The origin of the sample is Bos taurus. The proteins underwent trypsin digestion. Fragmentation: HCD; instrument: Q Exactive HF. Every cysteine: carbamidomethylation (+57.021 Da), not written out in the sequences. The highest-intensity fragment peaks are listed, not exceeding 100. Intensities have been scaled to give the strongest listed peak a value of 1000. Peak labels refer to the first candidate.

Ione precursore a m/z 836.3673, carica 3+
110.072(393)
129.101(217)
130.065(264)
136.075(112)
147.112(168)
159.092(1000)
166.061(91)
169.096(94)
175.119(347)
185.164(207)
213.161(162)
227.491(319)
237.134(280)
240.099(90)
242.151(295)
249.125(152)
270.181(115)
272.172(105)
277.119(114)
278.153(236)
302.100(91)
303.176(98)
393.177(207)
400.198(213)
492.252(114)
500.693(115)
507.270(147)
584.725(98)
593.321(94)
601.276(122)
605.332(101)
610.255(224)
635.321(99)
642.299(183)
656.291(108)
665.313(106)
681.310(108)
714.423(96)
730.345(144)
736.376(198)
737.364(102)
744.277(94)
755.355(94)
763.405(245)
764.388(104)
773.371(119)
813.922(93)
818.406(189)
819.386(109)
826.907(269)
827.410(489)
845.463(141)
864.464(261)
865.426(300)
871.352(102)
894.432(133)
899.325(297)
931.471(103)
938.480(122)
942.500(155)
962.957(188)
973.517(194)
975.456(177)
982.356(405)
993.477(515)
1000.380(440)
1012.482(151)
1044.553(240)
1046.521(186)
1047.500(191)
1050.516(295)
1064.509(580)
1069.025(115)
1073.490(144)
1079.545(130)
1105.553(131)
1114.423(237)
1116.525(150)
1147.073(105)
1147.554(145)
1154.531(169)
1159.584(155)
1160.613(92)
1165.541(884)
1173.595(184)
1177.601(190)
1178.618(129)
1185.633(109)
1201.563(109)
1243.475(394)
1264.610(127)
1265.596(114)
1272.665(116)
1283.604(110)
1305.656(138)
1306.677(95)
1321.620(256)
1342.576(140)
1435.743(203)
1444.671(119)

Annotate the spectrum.
y_1 = 147.112, y_2 = 278.153, y_3 = 393.177, y_4 = 492.252, y_5 = 605.332, y_5++ = 303.176, y_7 = 763.405, y_8 = 864.464, y_9 = 993.477, y_10 = 1050.516, y_11 = 1165.541, y_12 = 1264.610, y_13 = 1321.620, b_5 = 610.255, b_7 = 899.325, b_8 = 1000.380, b_8++ = 500.693, b_10 = 1243.475, y_1-H2O = 129.101, b_4-NH3++ = 240.099, b_8-H2O = 982.356, b_9-H2O++ = 584.725, N(+0.98)GE internal = 302.100, immonium H = 110.072, immonium W = 159.092

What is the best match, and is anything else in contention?
HTQENCETWGVN(+0.98)GETGTLVDMK
Confidence: confident

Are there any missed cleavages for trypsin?
The peptide contains none.